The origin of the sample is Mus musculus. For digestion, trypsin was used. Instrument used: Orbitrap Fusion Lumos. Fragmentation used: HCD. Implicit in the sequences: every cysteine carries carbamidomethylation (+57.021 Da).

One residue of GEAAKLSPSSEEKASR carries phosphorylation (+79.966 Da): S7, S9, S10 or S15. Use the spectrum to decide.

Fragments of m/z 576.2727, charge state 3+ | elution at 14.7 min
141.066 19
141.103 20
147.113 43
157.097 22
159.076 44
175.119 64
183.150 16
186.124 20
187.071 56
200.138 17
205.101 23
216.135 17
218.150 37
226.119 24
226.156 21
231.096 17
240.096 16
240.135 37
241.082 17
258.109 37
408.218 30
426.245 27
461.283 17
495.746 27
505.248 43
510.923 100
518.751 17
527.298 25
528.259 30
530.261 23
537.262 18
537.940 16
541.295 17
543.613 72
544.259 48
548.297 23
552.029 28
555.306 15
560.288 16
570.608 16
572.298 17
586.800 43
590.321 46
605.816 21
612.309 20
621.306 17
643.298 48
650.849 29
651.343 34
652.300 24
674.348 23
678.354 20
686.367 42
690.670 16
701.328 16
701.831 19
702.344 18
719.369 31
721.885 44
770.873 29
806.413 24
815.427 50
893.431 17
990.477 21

The modification sits at S7, so the peptide is GEAAKLS[Phospho]PSSEEKASR. The ion evidence from y9(2+) at 495.746, y8 at 893.431 and y9 at 990.477 matches a modified S7 and not a modification on S9. Ion evidence (y9(2+) at 495.746, y8 at 893.431 and y9 at 990.477) fits S7, not S10. The fragment evidence, y9(2+) at 495.746, y5 at 590.321 and y6 at 719.369, agrees with S7 but not with S15.

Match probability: 99%
Annotation:
mz,ion
159.076,a2
175.119,y1
187.071,b2
240.096,b3-18
258.109,b3
461.283,y4
495.746,y9(2+)
530.261,y10-98(2+)
543.613,parent-98(3+)
586.800,y11-98(2+)
590.321,y5
650.849,y12-98(2+)
686.367,y13-98(2+)
702.344,y6-17
719.369,y6
721.885,y14-98(2+)
770.873,y14(2+)
893.431,y8
990.477,y9